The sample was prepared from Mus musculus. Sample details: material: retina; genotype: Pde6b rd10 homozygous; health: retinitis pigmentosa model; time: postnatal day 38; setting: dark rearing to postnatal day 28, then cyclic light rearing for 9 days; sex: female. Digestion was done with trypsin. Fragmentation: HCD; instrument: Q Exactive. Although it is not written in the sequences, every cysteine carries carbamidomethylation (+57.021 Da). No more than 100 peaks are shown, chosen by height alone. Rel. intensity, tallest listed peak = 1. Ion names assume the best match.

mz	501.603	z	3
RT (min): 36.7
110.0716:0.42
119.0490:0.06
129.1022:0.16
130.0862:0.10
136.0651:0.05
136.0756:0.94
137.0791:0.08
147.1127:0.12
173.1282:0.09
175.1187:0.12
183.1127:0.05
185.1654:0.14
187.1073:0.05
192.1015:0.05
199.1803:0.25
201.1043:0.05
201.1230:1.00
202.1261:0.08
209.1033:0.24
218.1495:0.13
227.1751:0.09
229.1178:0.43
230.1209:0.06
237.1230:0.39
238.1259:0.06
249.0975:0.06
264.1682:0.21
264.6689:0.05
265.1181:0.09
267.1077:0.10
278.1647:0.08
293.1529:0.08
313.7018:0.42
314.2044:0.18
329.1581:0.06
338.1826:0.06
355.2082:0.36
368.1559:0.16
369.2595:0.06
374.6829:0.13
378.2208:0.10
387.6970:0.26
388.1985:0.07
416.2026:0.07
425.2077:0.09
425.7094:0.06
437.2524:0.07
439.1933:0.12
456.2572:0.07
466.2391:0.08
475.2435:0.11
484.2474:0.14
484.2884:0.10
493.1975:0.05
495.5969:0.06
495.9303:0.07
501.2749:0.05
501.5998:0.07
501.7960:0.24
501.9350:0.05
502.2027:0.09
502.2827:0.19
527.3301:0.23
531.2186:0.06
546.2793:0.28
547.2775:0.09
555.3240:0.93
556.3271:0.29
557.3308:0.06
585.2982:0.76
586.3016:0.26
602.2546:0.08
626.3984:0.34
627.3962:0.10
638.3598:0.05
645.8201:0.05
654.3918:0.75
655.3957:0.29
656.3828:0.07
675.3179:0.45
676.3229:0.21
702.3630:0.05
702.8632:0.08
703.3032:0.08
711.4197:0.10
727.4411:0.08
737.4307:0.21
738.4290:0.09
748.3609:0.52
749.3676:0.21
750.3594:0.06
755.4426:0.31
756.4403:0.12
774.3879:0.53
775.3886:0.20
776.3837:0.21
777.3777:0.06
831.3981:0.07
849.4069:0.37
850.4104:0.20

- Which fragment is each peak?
  110.0716 imm H, 129.1022 y1-H2O, 130.0862 y1-NH3, 136.0756 imm Y, 137.0791 imm Y 13C, 147.1127 y1, 185.1654 a2, 201.1230 y2-NH3, 202.1261 y2-NH3 13C, 209.1033 int(HA), 218.1495 y2, 237.1230 int(TY-CO), 238.1259 int(TY-CO) 13C, 249.0975 int(EH-H2O), 265.1181 int(TY), 267.1077 int(EH), 278.1647 b5++, 293.1529 y5++, 338.1826 y3-NH3, 355.2082 y3, 368.1559 int(TEH), 369.2595 b3, 374.6829 y6++, 378.2208 b7++, 416.2026 y7-H2O++, 425.2077 y7++, 425.7094 y7++ 13C, 439.1933 int(TEHA), 456.2572 int(IRDA), 466.2391 y4-H2O, 484.2474 y4, 484.2884 b4, 495.5969 prec-H2O+++, 495.9303 prec-NH3+++, 501.5998 prec+++, 501.9350 prec+++ 13C, 527.3301 a5, 531.2186 int(YTEH), 555.3240 b5, 556.3271 b5 13C, 557.3308 b5 13C2, 585.2982 y5, 586.3016 y5 13C, 626.3984 a6, 627.3962 a6 13C, 645.8201 y11++, 654.3918 b6, 655.3957 b6 13C, 702.3630 y12++, 702.8632 y12++ 13C, 727.4411 a7, 737.4307 b7-H2O, 738.4290 b7-H2O 13C, 748.3609 y6, 749.3676 y6 13C, 755.4426 b7, 756.4403 b7 13C, 831.3981 y7-H2O, 849.4069 y7, 850.4104 y7 13C

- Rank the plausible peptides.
  VIRDAVTYTEHAK
Posterior probability: 99%

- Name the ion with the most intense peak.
  m/z 201.1230, ion y2-NH3, the last 2 residues (AK), charge 1+ after loss of ammonia.